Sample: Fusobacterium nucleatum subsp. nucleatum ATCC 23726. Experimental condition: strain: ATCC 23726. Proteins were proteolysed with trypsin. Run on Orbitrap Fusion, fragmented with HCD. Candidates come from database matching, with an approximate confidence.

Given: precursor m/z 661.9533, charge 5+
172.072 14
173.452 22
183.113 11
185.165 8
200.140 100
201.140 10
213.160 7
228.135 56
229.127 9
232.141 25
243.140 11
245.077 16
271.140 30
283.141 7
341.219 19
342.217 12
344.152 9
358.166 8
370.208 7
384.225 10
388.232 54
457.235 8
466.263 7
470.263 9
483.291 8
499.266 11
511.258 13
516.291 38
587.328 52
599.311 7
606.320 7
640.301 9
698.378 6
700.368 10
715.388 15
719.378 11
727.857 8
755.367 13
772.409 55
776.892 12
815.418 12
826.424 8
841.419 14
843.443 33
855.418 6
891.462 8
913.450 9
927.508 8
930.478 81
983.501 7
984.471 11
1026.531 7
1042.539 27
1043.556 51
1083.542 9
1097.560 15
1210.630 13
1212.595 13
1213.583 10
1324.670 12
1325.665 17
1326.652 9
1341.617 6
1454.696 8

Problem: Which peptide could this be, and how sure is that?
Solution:
#1 NILEETKVDPANIDEVIVGNVLSAGQAQGVGR - very high

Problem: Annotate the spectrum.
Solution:
172.072: GN internal
185.165: VI-CO internal
200.140: a2
213.160: VI internal
228.135: b2
232.141: y2
245.077: DE internal
271.140: VGN internal
283.141: PAN internal
341.219: b3
370.208: VGNV internal
384.225: IVGN internal
388.232: y4
457.235: y10-NH3^2
470.263: b4
499.266: y5-NH3
516.291: y5
587.328: y6
599.311: b5
698.378: y15-NH3^2
715.388: y7
719.378: b13^2
772.409: y8
776.892: b14^2
826.424: y9-NH3
841.419: b15^2
843.443: y9
913.450: y10-NH3
927.508: b8
930.478: y10
1026.531: y11-NH3
1042.539: b9
1043.556: y11
1210.630: b11
1324.670: b12
1325.665: b12 iso1

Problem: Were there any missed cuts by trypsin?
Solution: 1 altogether: after K7.

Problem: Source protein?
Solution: Acetyl-CoA C-acetyltransferase (atoB, D5RE94), residues 36 to 67.